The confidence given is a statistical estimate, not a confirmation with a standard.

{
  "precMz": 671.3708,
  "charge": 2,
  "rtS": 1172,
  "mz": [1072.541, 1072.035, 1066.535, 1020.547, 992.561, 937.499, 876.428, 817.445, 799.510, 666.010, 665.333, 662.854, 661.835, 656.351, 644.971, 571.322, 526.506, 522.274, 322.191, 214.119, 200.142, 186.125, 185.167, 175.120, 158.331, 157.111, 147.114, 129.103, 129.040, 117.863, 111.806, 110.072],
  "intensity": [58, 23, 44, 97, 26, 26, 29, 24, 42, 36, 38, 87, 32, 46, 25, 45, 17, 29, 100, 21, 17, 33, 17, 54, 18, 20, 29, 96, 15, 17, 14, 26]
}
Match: RLPVPQEAEFR (0.99)
Modified residues: none
Calculated mass: 1340.7201 Da
Precursor mass error: +5.2 ppm
Matched intensity: 42%
Bonds covered: 5 of 10
Source protein: Thioredoxin reductase (DEACI_2033, A0A8S0Y3M4)
Position in protein: 233-243
Residues whose order the peaks leave open: R1-L2, P3-V4, P5-E7, A8-E9
Peak assignments: 175.120 y1 +R; 322.191 y2 +F; 522.274 y4 +AE; 876.428 y7 +PQE; 1072.541 y9 +PV; 1020.547 b9; 157.111 y1-H2O; 992.561 a9; 662.854 parent-NH3^2+

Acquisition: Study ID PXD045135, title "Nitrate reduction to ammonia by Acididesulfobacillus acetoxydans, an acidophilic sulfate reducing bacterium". organism=Acididesulfobacillus acetoxydans. Sample details: strain: DSM 29876; material: cells; medium: anoxic basal medium with glycerol and yeast extract; time: mid-exponential phase; treatment: sulfate as electron acceptor (20 mM sulfate). The proteins underwent trypsin digestion. Precursors were fragmented using HCD; instrument: Orbitrap Exploris 480.